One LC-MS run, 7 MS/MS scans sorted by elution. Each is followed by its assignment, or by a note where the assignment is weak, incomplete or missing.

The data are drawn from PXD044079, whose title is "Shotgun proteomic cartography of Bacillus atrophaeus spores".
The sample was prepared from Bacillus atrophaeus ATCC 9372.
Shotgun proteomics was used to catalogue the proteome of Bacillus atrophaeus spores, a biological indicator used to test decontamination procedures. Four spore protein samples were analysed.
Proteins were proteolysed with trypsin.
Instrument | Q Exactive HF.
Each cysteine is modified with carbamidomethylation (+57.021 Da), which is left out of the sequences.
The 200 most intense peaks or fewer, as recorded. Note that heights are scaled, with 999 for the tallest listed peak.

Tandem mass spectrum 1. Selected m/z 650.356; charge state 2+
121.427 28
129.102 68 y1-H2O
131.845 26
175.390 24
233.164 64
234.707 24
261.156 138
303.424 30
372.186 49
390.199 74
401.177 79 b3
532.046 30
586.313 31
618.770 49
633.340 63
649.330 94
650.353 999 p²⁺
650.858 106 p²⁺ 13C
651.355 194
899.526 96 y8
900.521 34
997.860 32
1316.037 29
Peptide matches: {"REDPRDALISK": "low"}

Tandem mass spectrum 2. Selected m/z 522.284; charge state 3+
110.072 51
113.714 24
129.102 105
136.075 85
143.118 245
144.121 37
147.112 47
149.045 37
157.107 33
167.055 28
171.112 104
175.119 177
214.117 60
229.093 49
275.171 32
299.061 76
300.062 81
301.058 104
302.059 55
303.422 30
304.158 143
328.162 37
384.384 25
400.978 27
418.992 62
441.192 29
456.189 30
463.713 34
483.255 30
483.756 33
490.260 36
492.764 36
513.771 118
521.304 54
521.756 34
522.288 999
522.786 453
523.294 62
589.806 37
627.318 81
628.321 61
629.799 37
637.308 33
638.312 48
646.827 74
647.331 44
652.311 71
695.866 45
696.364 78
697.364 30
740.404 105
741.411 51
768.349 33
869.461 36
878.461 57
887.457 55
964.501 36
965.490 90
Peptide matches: none found

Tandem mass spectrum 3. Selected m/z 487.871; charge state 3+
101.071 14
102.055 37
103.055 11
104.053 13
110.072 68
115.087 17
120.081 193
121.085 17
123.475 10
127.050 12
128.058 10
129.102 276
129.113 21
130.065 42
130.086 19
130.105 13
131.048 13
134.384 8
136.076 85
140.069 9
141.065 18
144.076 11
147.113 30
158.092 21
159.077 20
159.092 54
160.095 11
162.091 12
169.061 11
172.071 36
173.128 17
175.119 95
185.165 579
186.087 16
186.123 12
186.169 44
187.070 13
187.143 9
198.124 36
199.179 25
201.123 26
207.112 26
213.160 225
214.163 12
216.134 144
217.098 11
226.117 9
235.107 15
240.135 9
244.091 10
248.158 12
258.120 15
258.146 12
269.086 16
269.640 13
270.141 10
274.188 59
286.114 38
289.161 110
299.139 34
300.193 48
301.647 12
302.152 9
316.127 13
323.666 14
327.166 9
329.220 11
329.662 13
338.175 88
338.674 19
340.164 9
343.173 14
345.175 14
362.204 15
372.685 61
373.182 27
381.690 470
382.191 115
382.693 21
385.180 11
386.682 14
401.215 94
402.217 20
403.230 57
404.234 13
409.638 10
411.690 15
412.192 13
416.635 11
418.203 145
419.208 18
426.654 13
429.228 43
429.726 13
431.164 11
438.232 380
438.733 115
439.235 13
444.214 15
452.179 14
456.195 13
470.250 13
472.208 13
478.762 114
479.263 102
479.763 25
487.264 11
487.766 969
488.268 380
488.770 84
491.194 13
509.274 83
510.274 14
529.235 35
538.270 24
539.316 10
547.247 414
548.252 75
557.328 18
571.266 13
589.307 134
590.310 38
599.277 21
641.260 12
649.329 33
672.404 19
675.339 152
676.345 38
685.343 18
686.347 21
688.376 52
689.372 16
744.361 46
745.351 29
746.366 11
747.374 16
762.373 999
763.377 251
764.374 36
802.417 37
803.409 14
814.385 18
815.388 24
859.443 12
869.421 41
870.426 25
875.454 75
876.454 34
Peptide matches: no reliable match

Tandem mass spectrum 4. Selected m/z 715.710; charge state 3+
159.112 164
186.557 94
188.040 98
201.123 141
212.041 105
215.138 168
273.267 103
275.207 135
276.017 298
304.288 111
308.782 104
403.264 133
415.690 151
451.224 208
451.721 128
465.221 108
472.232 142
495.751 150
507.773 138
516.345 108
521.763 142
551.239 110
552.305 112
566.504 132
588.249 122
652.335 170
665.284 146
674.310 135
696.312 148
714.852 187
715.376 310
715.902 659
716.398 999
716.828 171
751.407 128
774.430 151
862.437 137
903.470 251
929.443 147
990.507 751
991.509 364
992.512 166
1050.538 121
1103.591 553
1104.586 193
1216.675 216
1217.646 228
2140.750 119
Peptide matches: no peptide assigned

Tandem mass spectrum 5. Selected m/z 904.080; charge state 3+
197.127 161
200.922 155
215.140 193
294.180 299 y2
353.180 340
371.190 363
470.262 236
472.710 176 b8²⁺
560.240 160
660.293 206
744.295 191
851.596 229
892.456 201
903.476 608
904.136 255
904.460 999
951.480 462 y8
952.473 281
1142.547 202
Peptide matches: {"SLHEEPNHIM[+15.9949]NYYDPFDNALFK": "low"}

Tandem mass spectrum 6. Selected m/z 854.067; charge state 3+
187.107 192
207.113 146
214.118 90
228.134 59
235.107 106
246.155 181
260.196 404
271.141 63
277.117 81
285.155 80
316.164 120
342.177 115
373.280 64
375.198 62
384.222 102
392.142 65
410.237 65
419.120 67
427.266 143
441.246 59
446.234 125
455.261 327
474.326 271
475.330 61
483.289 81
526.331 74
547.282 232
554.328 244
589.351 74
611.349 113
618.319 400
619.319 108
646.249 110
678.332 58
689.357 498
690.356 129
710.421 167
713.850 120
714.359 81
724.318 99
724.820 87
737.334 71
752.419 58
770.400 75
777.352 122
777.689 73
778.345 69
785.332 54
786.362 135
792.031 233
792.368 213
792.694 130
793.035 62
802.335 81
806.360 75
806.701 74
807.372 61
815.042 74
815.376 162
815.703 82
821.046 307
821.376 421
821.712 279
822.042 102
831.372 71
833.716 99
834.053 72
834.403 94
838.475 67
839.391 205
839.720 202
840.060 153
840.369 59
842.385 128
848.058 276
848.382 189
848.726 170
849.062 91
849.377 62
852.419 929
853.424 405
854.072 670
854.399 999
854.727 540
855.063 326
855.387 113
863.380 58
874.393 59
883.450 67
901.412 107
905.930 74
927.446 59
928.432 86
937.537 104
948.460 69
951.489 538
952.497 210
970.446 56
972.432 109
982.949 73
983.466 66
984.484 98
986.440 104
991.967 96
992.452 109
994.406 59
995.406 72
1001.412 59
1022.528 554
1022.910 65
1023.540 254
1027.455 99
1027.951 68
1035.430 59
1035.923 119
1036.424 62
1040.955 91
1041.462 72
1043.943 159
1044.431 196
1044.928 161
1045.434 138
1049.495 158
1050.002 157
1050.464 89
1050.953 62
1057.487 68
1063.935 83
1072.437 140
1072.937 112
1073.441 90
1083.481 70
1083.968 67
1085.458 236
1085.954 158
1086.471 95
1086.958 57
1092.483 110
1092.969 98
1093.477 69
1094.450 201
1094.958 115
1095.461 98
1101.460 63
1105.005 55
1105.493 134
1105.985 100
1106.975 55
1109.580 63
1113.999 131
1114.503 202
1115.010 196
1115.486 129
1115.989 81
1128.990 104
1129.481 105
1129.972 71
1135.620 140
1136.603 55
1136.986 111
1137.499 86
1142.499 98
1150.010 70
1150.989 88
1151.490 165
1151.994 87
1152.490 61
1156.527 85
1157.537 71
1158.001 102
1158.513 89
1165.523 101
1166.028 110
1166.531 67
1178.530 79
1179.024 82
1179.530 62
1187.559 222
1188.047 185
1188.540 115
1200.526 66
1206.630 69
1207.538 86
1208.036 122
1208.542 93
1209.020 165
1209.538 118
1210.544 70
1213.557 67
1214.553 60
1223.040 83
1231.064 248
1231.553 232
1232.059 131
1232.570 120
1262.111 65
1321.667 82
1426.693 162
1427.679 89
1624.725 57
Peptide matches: not identified
Part of the spectrum fits: AAAAGIVGVQVDGMDALAVYAATAEAR/3 at m/z 854.44, with 214.118 is b3; 246.155 is y2; 285.155 is b4; 342.177 is b5; 375.198 is y3; 446.234 is y4; 455.261 is b6; 547.282 is y5; 554.328 is b7; 611.349 is b8; 618.319 is y6; 689.357 is y7; 710.421 is b9; 838.475 is b10; 852.419 is y8; 951.489 is y9; 1022.528 is y10; 1321.667 is y13; 1426.693 is b16

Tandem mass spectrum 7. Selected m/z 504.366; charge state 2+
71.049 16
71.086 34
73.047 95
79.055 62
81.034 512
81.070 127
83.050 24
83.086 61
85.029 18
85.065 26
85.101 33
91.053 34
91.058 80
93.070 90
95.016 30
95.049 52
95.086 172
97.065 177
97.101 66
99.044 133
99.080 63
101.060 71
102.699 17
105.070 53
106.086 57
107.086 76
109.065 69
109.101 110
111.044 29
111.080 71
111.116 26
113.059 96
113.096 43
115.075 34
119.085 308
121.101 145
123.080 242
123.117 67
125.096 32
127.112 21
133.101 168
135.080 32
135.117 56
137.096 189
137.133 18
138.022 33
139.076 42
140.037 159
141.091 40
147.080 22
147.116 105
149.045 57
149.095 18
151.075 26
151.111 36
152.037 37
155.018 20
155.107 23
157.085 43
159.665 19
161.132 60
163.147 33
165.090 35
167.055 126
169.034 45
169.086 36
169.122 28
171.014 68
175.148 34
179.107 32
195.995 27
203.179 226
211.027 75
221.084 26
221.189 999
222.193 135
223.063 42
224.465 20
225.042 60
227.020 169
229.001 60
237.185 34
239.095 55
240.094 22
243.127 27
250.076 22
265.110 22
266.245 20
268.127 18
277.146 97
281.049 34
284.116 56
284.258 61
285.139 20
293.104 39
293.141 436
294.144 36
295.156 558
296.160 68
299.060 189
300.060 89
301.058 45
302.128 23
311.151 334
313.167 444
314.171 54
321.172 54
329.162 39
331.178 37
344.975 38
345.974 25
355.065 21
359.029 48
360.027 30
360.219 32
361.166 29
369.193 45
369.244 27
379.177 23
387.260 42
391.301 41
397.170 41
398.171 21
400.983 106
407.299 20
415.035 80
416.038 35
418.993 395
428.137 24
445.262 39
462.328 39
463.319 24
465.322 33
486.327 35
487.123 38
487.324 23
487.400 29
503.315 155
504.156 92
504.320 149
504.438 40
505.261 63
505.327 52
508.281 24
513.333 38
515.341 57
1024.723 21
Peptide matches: not identified